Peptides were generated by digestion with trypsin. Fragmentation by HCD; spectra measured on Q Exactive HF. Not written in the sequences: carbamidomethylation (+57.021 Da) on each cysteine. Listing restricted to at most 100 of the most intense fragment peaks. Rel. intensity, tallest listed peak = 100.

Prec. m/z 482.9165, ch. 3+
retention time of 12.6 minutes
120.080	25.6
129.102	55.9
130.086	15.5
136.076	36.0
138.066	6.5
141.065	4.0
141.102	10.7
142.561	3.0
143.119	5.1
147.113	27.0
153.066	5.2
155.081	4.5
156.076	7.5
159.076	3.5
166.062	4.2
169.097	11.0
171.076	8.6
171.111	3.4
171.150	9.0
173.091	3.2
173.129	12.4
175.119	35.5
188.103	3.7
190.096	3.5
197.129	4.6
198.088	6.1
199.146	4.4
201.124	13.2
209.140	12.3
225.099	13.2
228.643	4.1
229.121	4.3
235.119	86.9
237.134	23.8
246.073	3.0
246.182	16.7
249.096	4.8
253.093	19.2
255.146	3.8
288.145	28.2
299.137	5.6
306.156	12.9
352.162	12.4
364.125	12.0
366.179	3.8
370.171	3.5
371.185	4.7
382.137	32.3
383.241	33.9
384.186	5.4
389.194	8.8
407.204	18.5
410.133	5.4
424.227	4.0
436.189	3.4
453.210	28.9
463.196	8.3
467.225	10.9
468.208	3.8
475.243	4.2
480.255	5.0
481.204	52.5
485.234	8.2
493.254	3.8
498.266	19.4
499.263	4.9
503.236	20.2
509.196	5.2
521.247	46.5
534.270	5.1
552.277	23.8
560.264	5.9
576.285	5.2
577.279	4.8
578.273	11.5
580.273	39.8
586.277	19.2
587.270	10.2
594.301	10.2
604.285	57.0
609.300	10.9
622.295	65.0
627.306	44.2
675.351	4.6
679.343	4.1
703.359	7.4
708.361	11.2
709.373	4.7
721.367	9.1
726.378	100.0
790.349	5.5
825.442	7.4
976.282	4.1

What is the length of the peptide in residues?
It has 13 residues.

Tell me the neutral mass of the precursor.
A neutral mass of 1445.728 Da follows from (m/z − 1.00728) × 3.

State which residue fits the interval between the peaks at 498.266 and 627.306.
That is a gap of 129.040, so it matches glutamate (E) (residue mass 129.043).

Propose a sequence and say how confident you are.
1. HPATNTVVEDHVK 0.99

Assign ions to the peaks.
y(1)+ at 147.113, y(2)+ at 246.182, y(3)+ at 383.241, y(4)+ at 498.266, y(5)+ at 627.306, y(6)+ at 726.378, y(7)+ at 825.442, b(2)+ at 235.119, b(3)+ at 306.156, b(4)+ at 407.204, b(5)+ at 521.247, b(6)+ at 622.295, b(7)+ at 721.367, b(9)++ at 475.243, y(1)-H2O+ at 129.102, y(1)-NH3+ at 130.086, y(4)-H2O+ at 480.255, y(5)-H2O+ at 609.300, y(6)-H2O+ at 708.361, b(3)-H2O+ at 288.145, b(4)-H2O+ at 389.194, b(5)-H2O+ at 503.236, b(6)-H2O+ at 604.285, b(7)-H2O+ at 703.359, a(5)+ at 493.254, a(6)+ at 594.301, internal PA-CO at 141.102, internal AT-H2O at 155.081, internal PA at 169.097, internal AT at 173.091, internal TV-CO at 173.129, internal TV at 201.124, internal HV-CO at 209.140, internal DH-CO at 225.099, internal VE at 229.121, internal HV at 237.134, internal DH at 253.093, internal DHV at 352.162, internal EDH-H2O at 364.125, internal EDH at 382.137, internal PATN at 384.186, internal VEDH at 481.204, internal PATNT at 485.234

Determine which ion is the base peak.
The peak at m/z 726.378 is assigned to y(6)+, which represents the last 6 residues (VEDHVK), charge 1+.

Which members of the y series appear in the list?
y1, y2, y3, y4, y5, y6 and y7.

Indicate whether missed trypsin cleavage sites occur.
Zero.

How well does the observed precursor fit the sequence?
Error in ppm: +1.0 (calculated m/z 482.9160).